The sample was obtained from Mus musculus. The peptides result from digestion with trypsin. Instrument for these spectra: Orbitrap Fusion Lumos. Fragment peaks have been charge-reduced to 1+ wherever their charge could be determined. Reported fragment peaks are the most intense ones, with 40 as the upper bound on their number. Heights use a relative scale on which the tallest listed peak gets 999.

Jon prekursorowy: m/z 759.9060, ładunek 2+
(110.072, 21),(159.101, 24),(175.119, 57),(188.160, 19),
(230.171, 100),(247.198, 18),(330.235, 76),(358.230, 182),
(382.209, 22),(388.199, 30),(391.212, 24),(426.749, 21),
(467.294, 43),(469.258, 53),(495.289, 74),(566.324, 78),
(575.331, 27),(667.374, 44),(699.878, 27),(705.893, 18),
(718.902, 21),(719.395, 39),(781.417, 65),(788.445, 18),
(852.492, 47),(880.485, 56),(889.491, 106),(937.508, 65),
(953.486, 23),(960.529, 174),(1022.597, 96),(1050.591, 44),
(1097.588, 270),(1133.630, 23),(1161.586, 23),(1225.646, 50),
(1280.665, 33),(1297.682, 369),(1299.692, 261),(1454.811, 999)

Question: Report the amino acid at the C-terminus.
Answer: R, that is, arginine.

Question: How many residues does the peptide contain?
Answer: The peptide is 11 residues long.

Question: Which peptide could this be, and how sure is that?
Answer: [+229.1629]-QHATNVGIM[+15.9949]FR, 0.99

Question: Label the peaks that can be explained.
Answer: 175.119 y1+; 953.486 y8+; 1161.586 y10+; 358.230 b1+; 495.289 b2+; 566.324 b3+; 667.374 b4+; 781.417 b5+; 391.212 b5++; 880.485 b6+; 937.508 b7+; 469.258 b7++; 1050.591 b8+; 575.331 y5-CH4SO+; 788.445 y7-CH4SO+; 889.491 y8-CH4SO+; 960.529 y9-CH4SO+; 1097.588 y10-CH4SO+; 382.209 b5-H2O++; 1133.630 b9-CH4SO+; 330.235 a1+; 467.294 a2+; 852.492 a6+; 1022.597 a8+; 110.072 H immonium; 230.171 whole tag

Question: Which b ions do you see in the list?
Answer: b1, b2, b3, b4, b5, b6, b7 and b8.

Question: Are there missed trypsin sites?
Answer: None were missed.

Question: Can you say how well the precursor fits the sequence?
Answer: Calculation gives m/z 759.9061, hence an error of -0.1 ppm.

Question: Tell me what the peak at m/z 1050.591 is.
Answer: It is b8+ at m/z 1050.591: the first 8 residues (QHATNVGI), charge 1+.